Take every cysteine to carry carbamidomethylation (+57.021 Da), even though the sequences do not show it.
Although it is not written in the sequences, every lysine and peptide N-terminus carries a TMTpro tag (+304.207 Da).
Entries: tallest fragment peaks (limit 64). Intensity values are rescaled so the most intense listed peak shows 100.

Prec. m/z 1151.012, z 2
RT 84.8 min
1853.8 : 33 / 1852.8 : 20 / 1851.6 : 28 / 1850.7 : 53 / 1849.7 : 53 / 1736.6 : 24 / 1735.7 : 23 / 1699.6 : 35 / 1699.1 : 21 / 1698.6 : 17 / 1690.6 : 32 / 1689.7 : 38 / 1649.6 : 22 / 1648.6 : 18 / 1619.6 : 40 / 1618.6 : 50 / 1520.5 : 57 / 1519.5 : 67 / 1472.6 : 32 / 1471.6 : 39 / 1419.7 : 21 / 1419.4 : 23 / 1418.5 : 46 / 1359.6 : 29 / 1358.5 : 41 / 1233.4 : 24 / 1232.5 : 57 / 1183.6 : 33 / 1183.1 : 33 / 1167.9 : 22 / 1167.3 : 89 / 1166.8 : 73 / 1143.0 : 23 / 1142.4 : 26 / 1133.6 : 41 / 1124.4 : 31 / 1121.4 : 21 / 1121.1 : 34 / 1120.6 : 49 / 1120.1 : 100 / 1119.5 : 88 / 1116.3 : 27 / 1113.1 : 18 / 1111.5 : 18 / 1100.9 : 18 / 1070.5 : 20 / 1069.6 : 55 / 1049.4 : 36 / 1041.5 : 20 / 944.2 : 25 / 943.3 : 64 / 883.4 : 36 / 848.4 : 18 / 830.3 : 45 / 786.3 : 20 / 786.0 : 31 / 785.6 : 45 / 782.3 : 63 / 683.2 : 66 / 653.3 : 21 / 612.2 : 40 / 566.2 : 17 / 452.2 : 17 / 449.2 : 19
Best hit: FNSETGECELFAYGGCR
Estimated confidence: confident
Formula: C92[13C]7H146N24[15N]2O33S2
Share of listed intensity explained: 55%
Protein match: Serine peptidase inhibitor, Kunitz type 3 (SPINT3, G7N4Q1)
Position in protein: 54-70
Taxon: Macaca mulatta
Measured neutral mass: 2300.009 Da
Order not fixed by the main ion series: G6-E7, C8-E9, G14-R17
Fragment assignments:
- y4+, 449.2
- b1+, 452.2
- b2+, 566.2
- y5+, 612.2
- b3+, 653.3
- y6+, 683.2
- b4+, 782.3
- y7+, 830.3
- b5+, 883.4
- y8+, 943.3
- y8+ M+1, 944.2
- a7+, 1041.5
- b7+, 1069.6
- b7+ M+1, 1070.5
- y10+, 1232.5
- y10+ M+1, 1233.4
- b9+, 1358.5
- b9+ M+1, 1359.6
- y12+, 1418.5
- y12+ M+1, 1419.4
- b10+, 1471.6
- b10+ M+1, 1472.6
- y13+, 1519.5
- y13+ M+1, 1520.5
- b11+, 1618.6
- b11+ M+1, 1619.6
- y14+, 1648.6
- y14+ M+1, 1649.6
- b12+, 1689.7
- b12+ M+1, 1690.6
- y15+, 1735.7
- y15+ M+1, 1736.6
- y16+, 1849.7
- y16+ M+1, 1850.7
- b13+, 1852.8

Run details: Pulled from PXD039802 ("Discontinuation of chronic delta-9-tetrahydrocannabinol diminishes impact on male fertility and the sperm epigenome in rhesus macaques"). The biological source of the sample is Macaca mulatta. Digested with trypsin. Instrument = Orbitrap Fusion. Fragment masses are of low resolution, good to about 0.5 m/z.